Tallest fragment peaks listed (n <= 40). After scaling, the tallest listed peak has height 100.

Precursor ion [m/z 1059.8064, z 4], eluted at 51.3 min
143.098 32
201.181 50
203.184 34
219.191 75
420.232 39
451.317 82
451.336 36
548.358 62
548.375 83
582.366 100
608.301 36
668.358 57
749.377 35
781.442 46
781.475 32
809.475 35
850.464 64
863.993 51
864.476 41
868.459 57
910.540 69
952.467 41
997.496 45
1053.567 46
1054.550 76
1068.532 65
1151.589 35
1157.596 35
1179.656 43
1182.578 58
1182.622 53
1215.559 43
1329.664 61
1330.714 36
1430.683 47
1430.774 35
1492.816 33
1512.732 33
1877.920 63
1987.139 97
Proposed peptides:
- [iTRAQ8plex]-SFELSWQFYGDNVGDTVLFGDSSPESSK[iTRAQ8plex]PK[iTRAQ8plex] (very likely)
Modified residues: an iTRAQ 8-plex tag on the N-terminus, an iTRAQ 8-plex tag on K28 and an iTRAQ 8-plex tag on K30
Elemental formula: C171[13C]21H287N44[15N]3O60
Theoretical neutral mass: 4235.1467 Da
Error: +11.7 ppm
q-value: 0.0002
Organism: Arachis hypogaea
Measured neutral mass: 4235.196 Da
Annotated peaks:
- 451.317: y1
- 548.375: y2
- 668.358: b3
- 781.442: b4
- 850.464: b5-H2O
- 868.459: b5
- 1054.550: b6
- 1182.622: b7
- 1329.664: b8
- 1877.920: b13

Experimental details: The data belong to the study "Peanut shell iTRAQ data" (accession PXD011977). The analysed material came from Arachis hypogaea. Sample conditions: run type: fraction series; material: shell; extract: high-pH reversed-phase peptide fraction; itraq channels: mixed treatment conditions. The sample was digested using trypsin. Mass spectrometer used: TripleTOF 5600.